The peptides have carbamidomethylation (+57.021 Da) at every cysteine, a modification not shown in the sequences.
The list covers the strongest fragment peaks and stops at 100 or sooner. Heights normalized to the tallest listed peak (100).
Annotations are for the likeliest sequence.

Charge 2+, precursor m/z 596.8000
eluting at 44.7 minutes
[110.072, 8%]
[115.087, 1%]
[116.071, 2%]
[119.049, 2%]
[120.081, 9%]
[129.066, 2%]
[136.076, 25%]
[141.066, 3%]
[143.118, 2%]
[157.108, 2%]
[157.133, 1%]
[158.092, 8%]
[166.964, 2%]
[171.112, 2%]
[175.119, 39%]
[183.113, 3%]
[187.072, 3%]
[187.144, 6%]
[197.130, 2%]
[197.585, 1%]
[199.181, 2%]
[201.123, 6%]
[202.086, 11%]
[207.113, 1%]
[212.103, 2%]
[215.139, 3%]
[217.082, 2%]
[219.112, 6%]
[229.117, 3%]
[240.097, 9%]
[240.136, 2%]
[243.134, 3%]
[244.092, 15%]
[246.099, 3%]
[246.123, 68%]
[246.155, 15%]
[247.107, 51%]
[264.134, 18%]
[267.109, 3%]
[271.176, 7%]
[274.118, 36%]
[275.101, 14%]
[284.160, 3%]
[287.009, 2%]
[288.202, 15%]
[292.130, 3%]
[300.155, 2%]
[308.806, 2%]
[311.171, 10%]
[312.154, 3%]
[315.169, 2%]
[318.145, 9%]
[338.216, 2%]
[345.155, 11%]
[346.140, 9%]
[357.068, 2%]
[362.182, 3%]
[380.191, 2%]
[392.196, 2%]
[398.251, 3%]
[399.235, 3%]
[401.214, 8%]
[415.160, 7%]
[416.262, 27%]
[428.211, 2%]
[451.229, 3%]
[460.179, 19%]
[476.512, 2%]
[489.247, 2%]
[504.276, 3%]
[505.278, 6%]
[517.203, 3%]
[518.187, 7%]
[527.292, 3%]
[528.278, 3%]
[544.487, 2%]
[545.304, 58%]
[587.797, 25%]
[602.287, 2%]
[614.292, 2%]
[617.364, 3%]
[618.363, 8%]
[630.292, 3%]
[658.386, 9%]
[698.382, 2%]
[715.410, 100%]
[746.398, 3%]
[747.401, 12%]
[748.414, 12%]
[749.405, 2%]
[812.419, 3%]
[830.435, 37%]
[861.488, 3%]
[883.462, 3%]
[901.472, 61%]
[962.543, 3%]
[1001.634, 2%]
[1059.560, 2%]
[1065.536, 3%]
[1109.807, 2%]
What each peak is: 175.12 [y1], 288.20 [y2], 416.26 [y3], 545.30 [y4], 658.39 [y5], 715.41 [y6], 830.44 [y7], 901.47 [y8], 292.13 [b2], 157.11 [y1-H2O], 158.09 [y1-NH3], 271.18 [y2-NH3], 398.25 [y3-H2O], 399.24 [y3-NH3], 527.29 [y4-H2O], 528.28 [y4-NH3], 698.38 [y6-NH3], 812.42 [y7-H2O], 883.46 [y8-H2O], 274.12 [b2-H2O], 275.10 [b2-NH3], 345.16 [b3-H2O], 346.14 [b3-NH3], 460.18 [b4-H2O], 517.20 [b5-H2O], 518.19 [b5-NH3], 630.29 [b6-H2O], 264.13 [a2], 587.80 [parent-H2O++], 143.12 [internal-GL-CO], 171.11 [internal-GL], 187.07 [internal-AD], 215.14 [internal-LE-CO], 243.13 [internal-LE], 244.09 [internal-ADG], 300.16 [internal-GLE], 428.21 [internal-GLEQ], 136.08 [imm Y]
Matches:
1) QYADGLEQLR [confident]
Calculated mass: 1191.5884 Da | Precursor error: -2.5 ppm | Matched intensity: 62% | Neutral mass: 1191.585 Da | Order not fixed by the main ion series: Q1-Y2

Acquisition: Material from Homo sapiens was analysed. Which fragmentation method? HCD.